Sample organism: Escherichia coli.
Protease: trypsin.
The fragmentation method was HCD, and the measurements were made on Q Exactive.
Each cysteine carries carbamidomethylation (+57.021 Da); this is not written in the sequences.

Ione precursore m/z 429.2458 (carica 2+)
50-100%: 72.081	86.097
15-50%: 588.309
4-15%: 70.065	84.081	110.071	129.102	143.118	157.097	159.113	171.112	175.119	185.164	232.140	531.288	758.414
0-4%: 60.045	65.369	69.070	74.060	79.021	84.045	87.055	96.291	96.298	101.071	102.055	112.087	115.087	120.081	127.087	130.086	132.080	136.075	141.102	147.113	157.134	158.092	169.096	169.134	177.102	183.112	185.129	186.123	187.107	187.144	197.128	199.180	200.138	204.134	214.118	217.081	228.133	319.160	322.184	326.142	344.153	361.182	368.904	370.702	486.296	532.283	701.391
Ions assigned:
imm L/I: 86.097
imm V: 72.081
y6: 588.309
int. GI-CO: 143.118
y2: 232.140
a2: 129.102
y1: 175.119
y5: 531.288
b2: 157.097
y8: 758.414
int. GI: 171.112
int. GIG: 228.133
imm E-H2O: 84.045
y1-NH3: 158.092
y3: 361.182
y7: 701.391
imm R-NH3: 112.087
imm E: 102.055
y8-H2O++: 370.702
y3-NH3: 344.153
Leading candidate: VGIGGLEGR
Probability correct: 0.99
Theoretical neutral mass: 856.4767 Da | Matched intensity: 73% | Organism: Escherichia coli | Precursor neutral mass: 856.477 Da | Residues whose order the peaks leave open: G5-L6